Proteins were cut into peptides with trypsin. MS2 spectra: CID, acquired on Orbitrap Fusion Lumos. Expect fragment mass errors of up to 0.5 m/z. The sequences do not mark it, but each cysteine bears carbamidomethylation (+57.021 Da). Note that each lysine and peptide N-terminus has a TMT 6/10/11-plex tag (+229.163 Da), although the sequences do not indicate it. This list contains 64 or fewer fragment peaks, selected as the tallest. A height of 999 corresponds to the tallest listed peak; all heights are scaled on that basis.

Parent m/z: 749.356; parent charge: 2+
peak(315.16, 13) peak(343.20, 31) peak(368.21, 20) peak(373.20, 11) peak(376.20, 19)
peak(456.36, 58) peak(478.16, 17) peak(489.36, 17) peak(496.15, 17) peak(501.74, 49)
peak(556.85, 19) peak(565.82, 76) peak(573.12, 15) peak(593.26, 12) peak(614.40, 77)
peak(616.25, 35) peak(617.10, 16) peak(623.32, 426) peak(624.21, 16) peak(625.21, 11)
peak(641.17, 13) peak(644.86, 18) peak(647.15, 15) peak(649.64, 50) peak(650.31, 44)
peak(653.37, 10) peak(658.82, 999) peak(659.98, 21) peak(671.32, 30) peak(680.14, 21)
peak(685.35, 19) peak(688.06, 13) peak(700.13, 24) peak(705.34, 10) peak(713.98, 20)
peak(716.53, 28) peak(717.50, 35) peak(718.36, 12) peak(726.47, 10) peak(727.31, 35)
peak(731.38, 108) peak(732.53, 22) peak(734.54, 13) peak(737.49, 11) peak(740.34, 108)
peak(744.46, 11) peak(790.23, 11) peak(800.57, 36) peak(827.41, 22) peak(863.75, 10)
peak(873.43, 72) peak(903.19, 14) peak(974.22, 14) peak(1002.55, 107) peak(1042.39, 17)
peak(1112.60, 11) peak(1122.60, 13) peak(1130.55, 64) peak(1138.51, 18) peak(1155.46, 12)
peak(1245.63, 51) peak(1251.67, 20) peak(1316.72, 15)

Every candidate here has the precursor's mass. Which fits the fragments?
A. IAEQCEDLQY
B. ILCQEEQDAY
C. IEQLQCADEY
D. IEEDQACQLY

B, ILCQEEQDAY. b and y ion matches: 5 for A, 14 for B, 3 for C and 4 for D.

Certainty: firm, 99%
Peak annotations: 343.20 = b1; 368.21 = y3; 456.36 = b2; 616.25 = b3; 617.10 = b3 iso1; 716.53 = a4; 727.31 = b4-NH3; 740.34 = parent-H2O^2+; 873.43 = b5; 1002.55 = b6; 1130.55 = b7; 1245.63 = b8